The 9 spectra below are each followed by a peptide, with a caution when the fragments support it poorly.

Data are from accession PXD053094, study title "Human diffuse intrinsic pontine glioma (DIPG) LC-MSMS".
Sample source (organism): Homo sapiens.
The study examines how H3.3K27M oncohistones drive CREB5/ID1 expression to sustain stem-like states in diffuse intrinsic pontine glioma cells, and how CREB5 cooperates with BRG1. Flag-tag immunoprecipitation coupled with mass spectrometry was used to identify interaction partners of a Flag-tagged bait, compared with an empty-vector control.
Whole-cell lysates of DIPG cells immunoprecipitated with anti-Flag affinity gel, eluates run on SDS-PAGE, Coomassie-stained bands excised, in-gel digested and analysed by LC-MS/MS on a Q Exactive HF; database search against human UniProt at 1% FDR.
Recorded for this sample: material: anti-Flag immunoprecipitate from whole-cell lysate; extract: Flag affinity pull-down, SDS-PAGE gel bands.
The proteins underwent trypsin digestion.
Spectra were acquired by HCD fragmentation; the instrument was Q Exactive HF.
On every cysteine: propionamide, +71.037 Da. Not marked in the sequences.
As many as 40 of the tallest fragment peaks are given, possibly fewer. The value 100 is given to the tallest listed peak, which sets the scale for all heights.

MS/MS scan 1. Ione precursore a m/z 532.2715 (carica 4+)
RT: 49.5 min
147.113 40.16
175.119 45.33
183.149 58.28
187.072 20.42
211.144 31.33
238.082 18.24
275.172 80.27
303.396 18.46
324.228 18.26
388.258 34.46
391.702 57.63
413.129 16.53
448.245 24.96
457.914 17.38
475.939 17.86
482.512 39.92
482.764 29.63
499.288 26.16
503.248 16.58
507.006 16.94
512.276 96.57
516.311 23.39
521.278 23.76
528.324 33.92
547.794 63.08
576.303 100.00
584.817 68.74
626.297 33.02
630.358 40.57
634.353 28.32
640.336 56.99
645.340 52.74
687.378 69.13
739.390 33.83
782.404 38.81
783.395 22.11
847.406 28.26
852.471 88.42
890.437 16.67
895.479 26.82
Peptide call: unknown

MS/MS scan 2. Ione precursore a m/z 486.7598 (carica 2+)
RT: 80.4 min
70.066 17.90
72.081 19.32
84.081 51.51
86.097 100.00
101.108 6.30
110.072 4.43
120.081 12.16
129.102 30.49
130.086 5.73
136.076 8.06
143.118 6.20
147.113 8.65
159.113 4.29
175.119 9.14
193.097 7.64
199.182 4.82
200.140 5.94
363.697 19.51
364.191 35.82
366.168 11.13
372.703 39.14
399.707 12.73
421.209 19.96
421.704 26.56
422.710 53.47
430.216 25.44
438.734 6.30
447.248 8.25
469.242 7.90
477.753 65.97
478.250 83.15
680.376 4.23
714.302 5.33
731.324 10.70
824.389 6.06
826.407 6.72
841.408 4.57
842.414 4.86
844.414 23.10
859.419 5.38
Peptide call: unassigned

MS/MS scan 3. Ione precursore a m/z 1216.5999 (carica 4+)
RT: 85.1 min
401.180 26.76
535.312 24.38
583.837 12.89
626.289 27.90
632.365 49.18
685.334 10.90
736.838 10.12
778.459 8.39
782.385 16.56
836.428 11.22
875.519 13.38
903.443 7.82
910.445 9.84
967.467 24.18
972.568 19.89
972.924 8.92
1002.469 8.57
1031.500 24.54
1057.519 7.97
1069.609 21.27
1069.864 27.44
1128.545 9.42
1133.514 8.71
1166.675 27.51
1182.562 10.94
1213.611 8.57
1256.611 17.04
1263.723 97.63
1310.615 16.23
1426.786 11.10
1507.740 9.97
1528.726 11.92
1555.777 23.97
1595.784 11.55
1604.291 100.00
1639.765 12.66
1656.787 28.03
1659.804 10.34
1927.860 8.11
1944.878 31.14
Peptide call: unknown

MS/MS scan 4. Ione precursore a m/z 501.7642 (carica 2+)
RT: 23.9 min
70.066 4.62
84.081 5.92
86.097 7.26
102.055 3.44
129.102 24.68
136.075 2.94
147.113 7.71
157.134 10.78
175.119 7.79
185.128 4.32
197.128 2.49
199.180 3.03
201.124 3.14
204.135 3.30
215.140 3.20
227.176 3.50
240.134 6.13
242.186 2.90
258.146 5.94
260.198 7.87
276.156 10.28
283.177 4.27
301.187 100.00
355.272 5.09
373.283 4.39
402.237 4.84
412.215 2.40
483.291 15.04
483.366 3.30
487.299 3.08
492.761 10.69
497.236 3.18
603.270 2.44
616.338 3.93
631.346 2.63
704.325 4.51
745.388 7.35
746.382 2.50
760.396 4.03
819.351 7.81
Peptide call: unknown

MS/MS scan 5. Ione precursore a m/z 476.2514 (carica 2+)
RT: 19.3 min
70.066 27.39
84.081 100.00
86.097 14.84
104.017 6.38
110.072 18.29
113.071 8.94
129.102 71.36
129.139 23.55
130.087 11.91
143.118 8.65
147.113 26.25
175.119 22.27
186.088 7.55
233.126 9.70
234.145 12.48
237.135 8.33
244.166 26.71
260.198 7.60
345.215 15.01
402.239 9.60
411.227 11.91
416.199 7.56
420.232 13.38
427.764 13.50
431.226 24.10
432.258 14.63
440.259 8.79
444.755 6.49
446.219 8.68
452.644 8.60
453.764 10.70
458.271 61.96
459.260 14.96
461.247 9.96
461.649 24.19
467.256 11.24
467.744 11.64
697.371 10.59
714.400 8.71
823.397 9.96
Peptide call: KFQGENTK (prob. 70%)
Annotated peaks: 84.081 Imm-K-NH3; 129.102 y1-H2O; 130.087 y1-NH3; 147.113 y1; 461.247 b4; 467.744 precursor-NH3^2; 823.397 y7

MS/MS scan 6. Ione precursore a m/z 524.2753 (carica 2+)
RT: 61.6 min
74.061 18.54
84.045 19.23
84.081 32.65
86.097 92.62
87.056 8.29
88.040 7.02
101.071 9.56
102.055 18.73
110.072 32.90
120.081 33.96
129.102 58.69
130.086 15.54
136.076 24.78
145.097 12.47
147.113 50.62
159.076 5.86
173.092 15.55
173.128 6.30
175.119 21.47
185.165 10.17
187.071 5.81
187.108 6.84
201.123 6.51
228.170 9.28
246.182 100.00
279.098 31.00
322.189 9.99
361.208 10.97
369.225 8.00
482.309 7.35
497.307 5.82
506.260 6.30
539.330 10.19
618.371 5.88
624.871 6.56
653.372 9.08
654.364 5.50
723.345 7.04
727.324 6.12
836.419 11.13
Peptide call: unidentified

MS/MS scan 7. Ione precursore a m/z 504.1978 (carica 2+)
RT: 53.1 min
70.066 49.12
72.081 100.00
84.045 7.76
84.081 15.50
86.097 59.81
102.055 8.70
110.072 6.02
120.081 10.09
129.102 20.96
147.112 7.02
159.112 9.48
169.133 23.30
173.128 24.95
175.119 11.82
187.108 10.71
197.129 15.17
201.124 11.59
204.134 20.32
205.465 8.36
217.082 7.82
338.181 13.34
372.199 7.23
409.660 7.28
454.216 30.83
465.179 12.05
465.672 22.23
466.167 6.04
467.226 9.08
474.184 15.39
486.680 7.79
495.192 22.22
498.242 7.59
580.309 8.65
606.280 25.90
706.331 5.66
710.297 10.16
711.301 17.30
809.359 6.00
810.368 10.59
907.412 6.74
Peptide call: unassigned

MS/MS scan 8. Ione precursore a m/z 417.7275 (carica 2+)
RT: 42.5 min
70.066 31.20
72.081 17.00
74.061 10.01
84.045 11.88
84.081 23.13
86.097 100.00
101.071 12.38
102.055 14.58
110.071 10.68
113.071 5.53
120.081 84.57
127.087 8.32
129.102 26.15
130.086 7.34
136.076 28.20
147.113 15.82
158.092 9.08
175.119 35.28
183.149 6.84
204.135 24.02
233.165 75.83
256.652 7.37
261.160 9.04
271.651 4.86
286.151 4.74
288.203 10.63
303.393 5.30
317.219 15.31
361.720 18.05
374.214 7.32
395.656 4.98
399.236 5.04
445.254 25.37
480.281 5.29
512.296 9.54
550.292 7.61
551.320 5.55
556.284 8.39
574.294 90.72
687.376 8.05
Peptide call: FIEAAQR (prob. 90%)
Annotated peaks: 84.045 Imm-E-H2O; 86.097 Imm-L/I; 101.071 Imm-Q; 102.055 Imm-E; 120.081 Imm-F; 158.092 y1-NH3; 175.119 y1; 233.165 a2; 261.160 b2; 286.151 y2-NH3; 374.214 y3; 445.254 y4; 556.284 y5-H2O; 574.294 y5; 687.376 y6

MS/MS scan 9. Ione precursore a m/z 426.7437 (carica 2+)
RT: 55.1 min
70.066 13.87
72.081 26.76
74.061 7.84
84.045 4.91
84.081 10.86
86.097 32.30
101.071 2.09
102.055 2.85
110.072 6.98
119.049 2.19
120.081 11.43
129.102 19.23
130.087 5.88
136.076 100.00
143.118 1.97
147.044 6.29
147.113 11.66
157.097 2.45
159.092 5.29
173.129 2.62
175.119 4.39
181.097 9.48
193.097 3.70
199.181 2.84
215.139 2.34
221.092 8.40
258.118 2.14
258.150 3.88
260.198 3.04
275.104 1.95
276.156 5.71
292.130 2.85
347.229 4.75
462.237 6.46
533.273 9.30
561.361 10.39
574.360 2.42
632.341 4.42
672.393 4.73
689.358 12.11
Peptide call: not identified